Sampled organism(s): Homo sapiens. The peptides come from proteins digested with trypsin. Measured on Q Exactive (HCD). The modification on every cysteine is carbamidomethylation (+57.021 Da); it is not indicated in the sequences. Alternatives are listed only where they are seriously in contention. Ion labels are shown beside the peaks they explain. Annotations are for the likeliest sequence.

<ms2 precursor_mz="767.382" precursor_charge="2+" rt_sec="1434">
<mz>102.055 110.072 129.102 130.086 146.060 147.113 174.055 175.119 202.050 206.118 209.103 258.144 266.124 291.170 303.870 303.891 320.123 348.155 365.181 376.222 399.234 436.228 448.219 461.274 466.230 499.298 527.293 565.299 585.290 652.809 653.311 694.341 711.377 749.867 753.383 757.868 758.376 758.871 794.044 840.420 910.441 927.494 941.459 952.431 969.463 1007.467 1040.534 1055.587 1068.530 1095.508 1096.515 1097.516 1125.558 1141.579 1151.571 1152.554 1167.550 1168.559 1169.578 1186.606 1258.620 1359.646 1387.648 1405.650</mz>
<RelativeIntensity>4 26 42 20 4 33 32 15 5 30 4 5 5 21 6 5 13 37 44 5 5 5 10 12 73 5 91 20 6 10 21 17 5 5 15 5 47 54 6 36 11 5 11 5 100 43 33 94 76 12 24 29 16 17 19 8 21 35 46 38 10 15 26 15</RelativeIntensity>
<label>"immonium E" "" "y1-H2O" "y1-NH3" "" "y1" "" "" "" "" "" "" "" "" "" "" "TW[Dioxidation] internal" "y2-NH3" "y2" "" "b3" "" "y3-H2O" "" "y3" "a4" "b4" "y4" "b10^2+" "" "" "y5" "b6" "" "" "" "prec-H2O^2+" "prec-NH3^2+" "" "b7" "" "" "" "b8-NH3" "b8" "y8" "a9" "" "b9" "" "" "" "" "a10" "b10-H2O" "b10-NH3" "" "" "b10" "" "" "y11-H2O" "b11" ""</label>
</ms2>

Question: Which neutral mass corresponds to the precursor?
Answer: 1532.749 Da = 2 × (m/z − 1.00728).

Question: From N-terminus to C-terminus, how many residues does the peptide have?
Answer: Its length is 12 residues.

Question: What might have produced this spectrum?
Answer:
1. RELQPSEEVTW[Dioxidation]K (0.90)

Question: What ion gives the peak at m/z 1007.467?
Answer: The peak at m/z 1007.467 is the ion y8, which here means the last 8 residues (PSEEVTWK), charge 1+.

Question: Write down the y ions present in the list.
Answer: y1, y2, y3, y4, y5 and y8.